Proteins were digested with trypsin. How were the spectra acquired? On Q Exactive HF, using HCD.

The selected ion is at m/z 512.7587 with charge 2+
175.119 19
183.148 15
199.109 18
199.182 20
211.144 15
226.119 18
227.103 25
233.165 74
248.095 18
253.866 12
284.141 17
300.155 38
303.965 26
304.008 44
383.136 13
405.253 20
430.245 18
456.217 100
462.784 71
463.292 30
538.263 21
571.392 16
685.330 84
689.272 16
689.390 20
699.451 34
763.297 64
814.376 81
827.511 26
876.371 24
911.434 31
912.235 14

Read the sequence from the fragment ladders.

Neutral mass 1023.503 Da (precursor m/z 512.7587, 2+).

The y ions, taken from the C-terminus, build up from water plus a proton (19.018):
y1 175.119: +156.101 = R
y(n) 538.263: +363.144 = unidentified residues
y(n) 685.330: +147.067 = F
y(n) 814.376: +129.046 = E
y(n) 911.434: +97.058 = P
Going from the last y ion to the whole peptide (MH+): 113.08 = L/I

That gives LPEF[363.144]R; these steps do not settle the rest. Mass does not tell L from I, so L stands for either.

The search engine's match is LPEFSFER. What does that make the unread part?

SFE weighs 363.143, for the gap of 363.144.
Its calculated mass is 1023.503 Da, and the precursor gives 1023.503.

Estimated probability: 0.99
Interpreted peaks:
m/z 456.217: y(7)++
m/z 685.330: y(5)
m/z 814.376: y(6)
m/z 911.434: y(7)
m/z 538.263: y(4)
m/z 175.119: y(1)
m/z 183.148: a(2)
m/z 211.144: b(2)